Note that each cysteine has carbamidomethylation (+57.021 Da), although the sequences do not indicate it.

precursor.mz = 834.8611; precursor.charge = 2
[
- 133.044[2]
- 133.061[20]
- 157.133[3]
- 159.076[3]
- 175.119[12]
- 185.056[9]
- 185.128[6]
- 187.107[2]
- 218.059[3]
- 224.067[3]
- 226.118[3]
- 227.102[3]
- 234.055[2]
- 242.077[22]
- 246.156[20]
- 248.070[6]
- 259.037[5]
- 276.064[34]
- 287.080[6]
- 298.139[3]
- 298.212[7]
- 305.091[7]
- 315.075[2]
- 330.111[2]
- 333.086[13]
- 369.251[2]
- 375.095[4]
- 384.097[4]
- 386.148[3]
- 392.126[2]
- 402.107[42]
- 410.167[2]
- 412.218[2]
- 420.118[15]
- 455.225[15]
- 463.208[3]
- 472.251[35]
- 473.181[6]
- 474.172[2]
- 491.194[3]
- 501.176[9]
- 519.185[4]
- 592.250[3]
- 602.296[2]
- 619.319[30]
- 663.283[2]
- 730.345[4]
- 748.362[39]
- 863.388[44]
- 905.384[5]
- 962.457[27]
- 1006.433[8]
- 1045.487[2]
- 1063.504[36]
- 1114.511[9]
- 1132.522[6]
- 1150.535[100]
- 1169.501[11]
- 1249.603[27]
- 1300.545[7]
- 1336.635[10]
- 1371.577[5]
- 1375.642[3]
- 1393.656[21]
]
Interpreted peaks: imm(C(cam)) = 133.04; y1+ = 175.12; int(SV) = 187.11; int(CG) = 218.06; int(PE) = 227.10; y2+ = 246.16; a2+ = 248.07; b2+ = 276.06; int(PEA) = 298.14; a3+ = 305.09; b3-H2O+ = 315.08; b3+ = 333.09; a4+ = 392.13; b4-H2O+ = 402.11; b4+ = 420.12; y4-NH3+ = 455.23; y4+ = 472.25; a5+ = 491.19; b5-H2O+ = 501.18; b5+ = 519.19; y5-NH3+ = 602.30; y5+ = 619.32; y6-H2O+ = 730.35; y6+ = 748.36; y7+ = 863.39; y8+ = 962.46; y9-H2O+ = 1045.49; y9+ = 1063.50; y10-H2O+ = 1132.52; y10+ = 1150.54; y11+ = 1249.60; y12+ = 1336.64; y13-H2O+ = 1375.64; y13+ = 1393.66
Candidates, best first:
- DCGSVSTVDEFPEAR (confident, 99%)
Molecular formula: C68H105N19O28S
Theoretical neutral mass: 1667.7097 Da
Precursor error: -1.2 ppm
Bonds covered: 12 of 14
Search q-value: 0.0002
Residues whose order the peaks leave open: D1-C2, P12-E13

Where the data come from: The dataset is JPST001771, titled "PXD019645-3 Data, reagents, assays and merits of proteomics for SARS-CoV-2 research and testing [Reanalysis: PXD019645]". The sample: material: cells. Protein cleavage by trypsin. Spectra were acquired on Orbitrap Fusion Lumos.